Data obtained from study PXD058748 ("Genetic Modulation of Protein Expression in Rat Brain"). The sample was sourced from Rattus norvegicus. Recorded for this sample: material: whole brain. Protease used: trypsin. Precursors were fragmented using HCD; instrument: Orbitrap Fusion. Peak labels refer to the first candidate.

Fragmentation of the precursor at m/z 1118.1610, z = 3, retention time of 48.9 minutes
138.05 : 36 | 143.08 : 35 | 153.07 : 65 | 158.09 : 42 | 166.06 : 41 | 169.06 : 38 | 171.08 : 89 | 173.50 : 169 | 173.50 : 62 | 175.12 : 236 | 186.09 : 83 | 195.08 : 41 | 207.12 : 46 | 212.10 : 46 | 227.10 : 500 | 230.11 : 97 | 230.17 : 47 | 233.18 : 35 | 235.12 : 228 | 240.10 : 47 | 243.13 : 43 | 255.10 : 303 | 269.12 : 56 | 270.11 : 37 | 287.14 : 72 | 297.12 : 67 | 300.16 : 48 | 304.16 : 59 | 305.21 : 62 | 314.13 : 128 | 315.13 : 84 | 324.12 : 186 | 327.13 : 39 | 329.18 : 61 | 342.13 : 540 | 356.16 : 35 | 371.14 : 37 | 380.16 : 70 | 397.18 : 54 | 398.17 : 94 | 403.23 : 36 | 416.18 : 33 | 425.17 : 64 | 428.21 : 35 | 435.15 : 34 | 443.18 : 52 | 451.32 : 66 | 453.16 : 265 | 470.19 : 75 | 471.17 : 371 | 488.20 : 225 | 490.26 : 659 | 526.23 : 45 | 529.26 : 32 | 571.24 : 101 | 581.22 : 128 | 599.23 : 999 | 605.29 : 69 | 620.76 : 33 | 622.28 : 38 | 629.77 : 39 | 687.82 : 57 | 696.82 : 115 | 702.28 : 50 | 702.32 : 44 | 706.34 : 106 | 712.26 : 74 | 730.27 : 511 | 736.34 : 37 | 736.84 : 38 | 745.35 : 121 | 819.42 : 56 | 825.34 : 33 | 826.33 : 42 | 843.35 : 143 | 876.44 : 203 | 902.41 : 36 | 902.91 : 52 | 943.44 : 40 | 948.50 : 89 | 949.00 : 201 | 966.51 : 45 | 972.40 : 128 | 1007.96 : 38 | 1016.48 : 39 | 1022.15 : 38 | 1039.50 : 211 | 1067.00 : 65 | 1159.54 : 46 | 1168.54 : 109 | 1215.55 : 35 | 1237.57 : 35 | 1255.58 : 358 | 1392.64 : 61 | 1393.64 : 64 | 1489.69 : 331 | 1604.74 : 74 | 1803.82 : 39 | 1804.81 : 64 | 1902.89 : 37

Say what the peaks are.
175.12 y_1 | 304.16 y_2 | 403.23 y_3 | 490.26 y_4 | 605.29 y_5 | 706.34 y_6 | 819.42 y_7 | 876.44 y_8 | 1039.50 y_9 | 1168.54 y_10 | 1255.58 y_11 | 1392.64 y_12 | 696.82 y_12++ | 1489.69 y_13 | 745.35 y_13++ | 1803.82 y_16 | 902.41 y_16++ | 1902.89 y_17 | 158.09 y_1-NH3 | 287.14 y_2-NH3 | 1237.57 y_11-H2O | 687.82 y_12-H2O++ | 736.34 y_13-H2O++ | 943.44 y_17-NH3++ | 730.27 b_6-CH4SO | 843.35 b_7-CH4SO | 972.40 b_8-CH4SO | 297.12 int EGQ-H2O | 300.16 int LEG | 315.13 int EGQ | 329.18 int TQV | 416.18 int EGQT | 428.21 int LEGQ | 736.84 y_13-H2O++ 13C | 902.91 y_16++ 13C | 1393.64 y_12 13C | 1804.81 y_16 13C

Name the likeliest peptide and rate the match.
(ac)-MESEQM(ox)LEGQTQVAENPHSEYGLTDSVER
Confidence in the match: 0.85
Competing matches: (ac)-M(ox)ESEQMLEGQTQVAENPHSEYGLTDSVER (confidence 0.15)
Too few site-determining ions to place the modification firmly.

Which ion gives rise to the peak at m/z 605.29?
m/z 605.29, ion y_5, the last 5 residues (DSVER), charge 1+.

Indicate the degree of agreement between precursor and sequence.
The expected m/z is 1118.1575, making the error +3.1 ppm.